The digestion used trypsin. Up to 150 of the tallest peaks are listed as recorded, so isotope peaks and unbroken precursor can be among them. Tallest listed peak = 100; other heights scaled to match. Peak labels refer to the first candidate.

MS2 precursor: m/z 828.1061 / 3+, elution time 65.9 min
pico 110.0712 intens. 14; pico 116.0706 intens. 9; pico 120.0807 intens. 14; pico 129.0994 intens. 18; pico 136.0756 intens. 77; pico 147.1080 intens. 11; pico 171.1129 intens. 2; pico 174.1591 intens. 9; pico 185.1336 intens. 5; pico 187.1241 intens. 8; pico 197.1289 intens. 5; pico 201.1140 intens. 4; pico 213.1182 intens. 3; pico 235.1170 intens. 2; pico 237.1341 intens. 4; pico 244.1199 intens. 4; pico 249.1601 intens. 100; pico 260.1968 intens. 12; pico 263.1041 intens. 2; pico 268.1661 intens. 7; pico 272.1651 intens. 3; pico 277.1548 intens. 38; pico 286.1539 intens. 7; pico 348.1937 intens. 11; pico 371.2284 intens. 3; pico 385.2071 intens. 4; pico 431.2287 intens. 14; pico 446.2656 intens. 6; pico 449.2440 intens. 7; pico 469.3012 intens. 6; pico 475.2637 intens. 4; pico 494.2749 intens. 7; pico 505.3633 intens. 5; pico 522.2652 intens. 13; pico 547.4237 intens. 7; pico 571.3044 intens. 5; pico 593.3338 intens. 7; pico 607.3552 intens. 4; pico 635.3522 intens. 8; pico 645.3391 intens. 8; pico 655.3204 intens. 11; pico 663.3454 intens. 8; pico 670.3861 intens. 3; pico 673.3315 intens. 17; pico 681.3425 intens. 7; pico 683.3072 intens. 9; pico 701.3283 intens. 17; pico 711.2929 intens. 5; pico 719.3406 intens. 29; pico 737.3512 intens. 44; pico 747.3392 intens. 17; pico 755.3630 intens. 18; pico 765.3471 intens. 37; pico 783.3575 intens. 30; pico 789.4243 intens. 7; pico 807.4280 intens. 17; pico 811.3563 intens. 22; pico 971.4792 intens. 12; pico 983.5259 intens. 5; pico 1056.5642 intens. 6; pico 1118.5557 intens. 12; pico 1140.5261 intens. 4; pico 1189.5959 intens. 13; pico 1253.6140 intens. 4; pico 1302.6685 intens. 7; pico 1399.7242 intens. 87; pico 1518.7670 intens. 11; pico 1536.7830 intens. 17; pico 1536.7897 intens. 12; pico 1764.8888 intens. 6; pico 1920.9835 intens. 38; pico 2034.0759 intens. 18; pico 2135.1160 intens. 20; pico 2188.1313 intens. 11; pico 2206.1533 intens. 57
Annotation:
y2 +IK: 260.1968
y4 +GE: 446.2656
y5 +F: 593.3338
y8 +YTN: 971.4792
y9 +F: 1118.5557
y10 +A: 1189.5959
y11 +L: 1302.6685
y12 +P: 1399.7242
y13 +H: 1536.7830
y15 +EV: 1764.8888
y17 +GV: 1920.9835
y18 +I: 2034.0759
y19 +T: 2135.1160
y20 +A: 2206.1533
b2 +YI: 277.1548
b3 +A: 348.1937
b4 +T: 449.2440
y3-H2O: 371.2284
y13-H2O: 1518.7670
y20-H2O: 2188.1313
b4-H2O: 431.2287
a2: 249.1601
int. IG: 171.1129
int. HP: 235.1170
int. VH: 237.1341
int. GVEV: 385.2071
Imm-H: 110.0712
Imm-F: 120.0807
Imm-Y: 136.0756
Possible peptides:
1) YIATIGVEVHPLAFYTNFGEIK, 0.99
Modified residues: none | Formula: C119H176N26O32 | Monoisotopic mass: 2481.2944 Da | Precursor mass error: +0.8 ppm | Matched intensity: 56% | Cleavages seen: 14 of 21 | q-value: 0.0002 | Neutral mass: 2481.296 Da | Order not fixed by the main ion series: Y1-I2, G6-V7, E8-V9, Y15-N17, G19-E20, I21-K22